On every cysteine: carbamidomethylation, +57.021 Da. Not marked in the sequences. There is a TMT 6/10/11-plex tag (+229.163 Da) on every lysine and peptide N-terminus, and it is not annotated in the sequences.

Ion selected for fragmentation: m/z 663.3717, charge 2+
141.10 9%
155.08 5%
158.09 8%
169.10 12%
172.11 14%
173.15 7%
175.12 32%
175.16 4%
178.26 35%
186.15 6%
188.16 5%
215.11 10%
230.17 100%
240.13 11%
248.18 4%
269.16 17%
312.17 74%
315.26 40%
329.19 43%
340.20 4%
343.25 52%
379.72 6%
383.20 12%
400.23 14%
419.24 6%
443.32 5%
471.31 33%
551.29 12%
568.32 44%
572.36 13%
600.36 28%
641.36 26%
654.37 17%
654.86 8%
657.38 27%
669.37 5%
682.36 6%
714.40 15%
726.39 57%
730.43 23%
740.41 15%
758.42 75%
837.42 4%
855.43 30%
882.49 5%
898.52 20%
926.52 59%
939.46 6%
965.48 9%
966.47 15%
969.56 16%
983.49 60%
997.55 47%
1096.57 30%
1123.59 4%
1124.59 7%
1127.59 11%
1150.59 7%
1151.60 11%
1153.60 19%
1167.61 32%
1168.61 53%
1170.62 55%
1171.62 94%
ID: LQEGTPAAPGR 99%
Monoisotopic mass: 1324.7302 Da
Precursor error: -1.0 ppm
Share of listed intensity explained: 68%
Source protein: Treacle protein isoform X2 (Tcof1, A0A9J7GTW8)
Residues: 252-262
Neutral mass: 1324.729 Da
Marked peaks: 230.17 is whole tag; 758.42 is b5; 312.17 is y3-NH3; 983.49 is y10; 926.52 is b7; 726.39 is y8; 343.25 is b1; 997.55 is b8; 568.32 is y6; 329.19 is y3; 315.26 is a1; 471.31 is b2; 175.12 is y1; 855.43 is y9; 600.36 is b3; 657.38 is b4; 730.43 is a5; 898.52 is a7; 654.37 is p-H2O(2+); 969.56 is a8; 740.41 is b5-H2O; 966.47 is y10-NH3; 400.23 is y4; 572.36 is a3; 383.20 is y4-NH3; 551.29 is y6-NH3; 169.10 is int. PA; 240.13 is int. PAA; 215.11 is y2-NH3; 965.48 is y10-H2O; 141.10 is int. PA-CO; 158.09 is y1-NH3; 654.86 is p-NH3(2+); 669.37 is y7; 155.08 is int. PG; 443.32 is a2; 837.42 is y9-H2O

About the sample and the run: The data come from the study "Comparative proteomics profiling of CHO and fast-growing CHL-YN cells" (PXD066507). Derived from Cricetulus griseus. The study compares the proteomes of antibody-producing Chinese hamster lung (CHL-YN) cells, antibody-producing CHO-K1 cells and Chinese hamster lung tissue. The aim is to find which features of the fast-growing CHL-YN host come from the tissue and which are unique to the cell line. Biological triplicates of each group were TMT10plex-labelled, pooled and fractionated into 24 fractions, so each run holds all groups. Experimental condition: tmt channels: CHO-K1-IgG cells, CHL-YN-IgG cells, lung tissue (triplicates); fraction: 23. For digestion, trypsin was used. Fragmentation: HCD; instrument: Orbitrap Fusion Lumos.